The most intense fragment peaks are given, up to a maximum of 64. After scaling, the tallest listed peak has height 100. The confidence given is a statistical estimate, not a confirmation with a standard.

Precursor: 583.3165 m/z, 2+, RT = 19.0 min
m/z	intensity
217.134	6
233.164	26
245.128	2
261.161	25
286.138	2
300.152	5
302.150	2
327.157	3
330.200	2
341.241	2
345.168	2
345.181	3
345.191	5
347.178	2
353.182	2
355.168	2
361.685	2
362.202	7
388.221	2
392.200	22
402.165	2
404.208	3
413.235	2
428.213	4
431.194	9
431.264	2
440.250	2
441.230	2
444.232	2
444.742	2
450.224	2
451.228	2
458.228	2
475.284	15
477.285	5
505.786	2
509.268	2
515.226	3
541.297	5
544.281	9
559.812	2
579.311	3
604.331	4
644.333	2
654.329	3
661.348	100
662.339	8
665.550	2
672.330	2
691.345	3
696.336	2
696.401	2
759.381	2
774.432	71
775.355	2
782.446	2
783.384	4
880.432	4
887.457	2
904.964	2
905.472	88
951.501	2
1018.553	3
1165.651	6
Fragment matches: 362.202 y3 +QSK | 475.284 y4 +I | 604.331 y5 +E | 661.348 y6 +G | 774.432 y7 +L | 905.472 y8 +M | 1018.553 y9 +I | 261.161 b2 +FI | 392.200 b3 +M | 691.345 b6 +LGE | 887.457 y8-H2O | 444.232 y8-H2O++ | 233.164 a2 | 217.134 int. IM-CO | 245.128 int. IM | 300.152 int. LGE | 302.150 int. MLG | 413.235 int. LGEI | 428.213 int. GEIQ | 431.194 int. MLGE
Plausible peptides:
1) FIMLGEIQSK | 0.99
Elemental formula: C53H88N12O15S
Precursor mass error: -2.4 ppm
Explained intensity: 77%
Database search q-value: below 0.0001
Protein match: Protein SYG1 (SYG1, P40528)
Position in protein: 470-479
Species: Saccharomyces cerevisiae

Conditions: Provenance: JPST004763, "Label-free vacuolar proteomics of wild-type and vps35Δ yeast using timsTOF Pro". Organism(s): Saccharomyces cerevisiae. Recorded for this sample: strain: BY4741; material: isolated vacuoles; genotype: vps35 deletion; time: stationary phase. Digest: trypsin. Spectra were acquired on timsTOF Pro.